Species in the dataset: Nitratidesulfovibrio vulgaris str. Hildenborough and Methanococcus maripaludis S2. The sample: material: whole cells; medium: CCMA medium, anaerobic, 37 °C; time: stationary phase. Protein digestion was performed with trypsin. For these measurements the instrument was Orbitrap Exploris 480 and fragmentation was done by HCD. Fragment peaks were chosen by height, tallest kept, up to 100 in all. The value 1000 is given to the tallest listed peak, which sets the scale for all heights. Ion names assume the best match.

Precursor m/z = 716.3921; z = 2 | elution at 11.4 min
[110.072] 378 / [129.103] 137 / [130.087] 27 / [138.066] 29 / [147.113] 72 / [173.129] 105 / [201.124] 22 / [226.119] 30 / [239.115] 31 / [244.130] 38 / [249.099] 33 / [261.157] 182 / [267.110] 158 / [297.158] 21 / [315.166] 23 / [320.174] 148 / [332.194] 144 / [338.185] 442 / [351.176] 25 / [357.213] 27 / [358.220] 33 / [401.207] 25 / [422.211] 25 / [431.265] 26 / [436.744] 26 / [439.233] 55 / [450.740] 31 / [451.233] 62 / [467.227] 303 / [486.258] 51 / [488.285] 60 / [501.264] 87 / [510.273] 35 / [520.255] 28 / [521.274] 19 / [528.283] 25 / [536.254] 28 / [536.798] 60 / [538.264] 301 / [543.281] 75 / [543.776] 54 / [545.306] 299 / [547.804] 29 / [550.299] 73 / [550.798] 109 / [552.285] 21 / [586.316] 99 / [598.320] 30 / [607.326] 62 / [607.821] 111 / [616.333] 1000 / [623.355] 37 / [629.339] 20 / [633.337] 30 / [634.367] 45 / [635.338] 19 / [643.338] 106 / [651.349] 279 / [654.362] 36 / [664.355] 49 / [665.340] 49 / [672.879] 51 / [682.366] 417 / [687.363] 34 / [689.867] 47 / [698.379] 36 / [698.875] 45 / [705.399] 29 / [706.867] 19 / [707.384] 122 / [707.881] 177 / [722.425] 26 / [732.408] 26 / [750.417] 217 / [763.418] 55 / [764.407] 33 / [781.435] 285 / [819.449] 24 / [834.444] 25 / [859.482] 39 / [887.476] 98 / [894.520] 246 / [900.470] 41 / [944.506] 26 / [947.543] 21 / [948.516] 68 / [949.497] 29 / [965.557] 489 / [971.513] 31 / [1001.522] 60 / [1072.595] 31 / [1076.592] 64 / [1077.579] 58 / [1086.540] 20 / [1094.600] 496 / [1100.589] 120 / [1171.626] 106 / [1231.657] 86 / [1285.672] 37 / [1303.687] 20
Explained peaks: y1 +K 147.113, y2 +N 261.157, y3 +A 332.194, y4 +V 431.265, y5 +G 488.285, y6 +G 545.306, y7 +H 682.366, y8 +V 781.435, y9 +L 894.520, y10 +A 965.557, y11 +E 1094.600, y11++ 547.804, y12 +H 1231.657, y12++ 616.333, y13++ +L 672.879, b2 +SL 201.124, b3 +H 338.185, b4 +E 467.227, b5 +A 538.264, b6 +L 651.349, b7 +V 750.417, b8 +H 887.476, b9 +G 944.506, b10 +G 1001.522, b10++ 501.264, b11 +V 1100.589, b11++ 550.798, b12 +A 1171.626, b12++ 586.316, b13 +N 1285.672, b13++ 643.338, y1-H2O 129.103, y1-NH3 130.087, y2-NH3 244.130, y3-NH3 315.166, y6-NH3 528.283, y7-NH3 665.340, y8-NH3 764.407, y11-H2O 1076.592, y11-NH3 1077.579, y12-H2O++ 607.326, y12-NH3++ 607.821, b3-H2O 320.174, b5-H2O 520.255, b6-H2O 633.337, b7-H2O 732.408, a2 173.129, a4 439.233, a5 510.273, a6 623.355, a7 722.425, a8 859.482, a11 1072.595, precursor-H2O++ 707.384, precursor-NH3++ 707.881, internal-HE-CO 239.115, internal-HE-H2O 249.099, internal-HE 267.110, internal-VHGG 351.176, internal-LHEA 451.233, imm(H) 110.072
Possible peptides: {"SLHEALVHGGVANK": 0.99}
Mods: none | Molecular formula: C62H102N20O19 | Monoisotopic mass: 1430.7630 Da | Precursor error: +4.6 ppm | Share of listed intensity explained: 86% | Protein match: CTP synthase (pyrG, Q72BL2) | Protein's organism: Nitratidesulfovibrio vulgaris | Stretches of unproven order: none